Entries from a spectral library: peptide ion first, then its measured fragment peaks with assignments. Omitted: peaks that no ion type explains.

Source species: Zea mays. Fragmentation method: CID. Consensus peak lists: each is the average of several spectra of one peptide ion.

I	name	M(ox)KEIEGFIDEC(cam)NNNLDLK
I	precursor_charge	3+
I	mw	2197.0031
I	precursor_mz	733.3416
#MZ|Intensity|annotation
375.217|0.265|y3
426.193|0.086|b7^2
482.736|0.087|b8^2
488.300|0.104|y4
495.731|0.078|y8^2
518.255|0.114|b4
540.249|0.226|b9^2
560.250|0.084|y9^2
602.339|0.146|y5
604.769|0.125|b10^2
605.269|0.142|b10^2 iso1
609.249|0.128|y10-NH3^2
617.762|0.150|y10^2
647.297|0.144|b5
665.796|0.086|y11-NH3^2
674.302|0.187|y11^2
704.318|0.263|b6
716.386|0.212|y6
727.327|0.077|precursor-H2O^3
727.657|0.182|precursor-NH3^3
813.401|0.090|y7-NH3
830.424|0.365|y7
851.384|1.000|b7
912.387|0.075|b15^2
964.467|0.276|b8
990.450|0.374|y8
1026.441|0.064|b17^2
1026.947|0.089|b17^2 iso1
1079.491|0.103|b9
1119.491|0.140|y9
1208.531|0.085|b10
1217.489|0.082|y10-NH3
1234.519|0.282|y10
Conf.: 99%